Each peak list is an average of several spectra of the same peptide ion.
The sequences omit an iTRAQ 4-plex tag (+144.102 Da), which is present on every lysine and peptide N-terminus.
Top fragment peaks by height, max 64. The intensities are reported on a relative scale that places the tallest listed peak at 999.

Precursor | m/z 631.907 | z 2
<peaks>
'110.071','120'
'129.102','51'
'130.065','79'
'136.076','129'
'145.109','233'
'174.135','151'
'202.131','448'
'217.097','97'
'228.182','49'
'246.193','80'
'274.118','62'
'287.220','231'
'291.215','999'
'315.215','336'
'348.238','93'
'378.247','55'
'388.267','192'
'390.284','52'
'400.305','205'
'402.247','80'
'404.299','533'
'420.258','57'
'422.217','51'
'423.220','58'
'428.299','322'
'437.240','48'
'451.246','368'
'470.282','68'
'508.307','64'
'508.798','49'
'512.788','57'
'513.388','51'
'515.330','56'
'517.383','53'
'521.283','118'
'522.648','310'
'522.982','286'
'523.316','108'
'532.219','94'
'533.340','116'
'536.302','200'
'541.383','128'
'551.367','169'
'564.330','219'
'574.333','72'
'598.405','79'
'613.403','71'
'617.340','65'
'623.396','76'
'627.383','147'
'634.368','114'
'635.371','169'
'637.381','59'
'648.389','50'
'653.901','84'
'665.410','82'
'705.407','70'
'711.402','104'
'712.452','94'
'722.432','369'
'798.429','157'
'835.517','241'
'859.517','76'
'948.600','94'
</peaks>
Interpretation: GIILGNFIK
Assignment confidence: high, 99%
Chemical formula: C55[13C]6H103N13[15N]2O13; Backbone bonds with an ion: 8 of 8; Order taken from the database: none
Peak identities:
| m/z | ion |
|---|---|
| 291.215 | y1 |
| 404.299 | y2 |
| 202.131 | b1 |
| 722.432 | y5 |
| 315.215 | b2 |
| 428.299 | b3 |
| 835.517 | y6 |
| 145.109 | intact tag |
| 287.220 | a2 |
| 400.305 | a3 |
| 551.367 | y3 |
| 174.135 | a1 |
| 541.383 | b4 |
| 712.452 | b6 |
| 948.600 | y7 |
| 665.410 | y4 |
| 598.405 | b5 |
| 623.396 | precursor-NH3²⁺ |
| 859.517 | b7 |
| 705.407 | y5-NH3 |
| 513.388 | a4 |
| 648.389 | y4-NH3 |

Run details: Sample organism: Plasmodium falciparum. Fragmentation = HCD.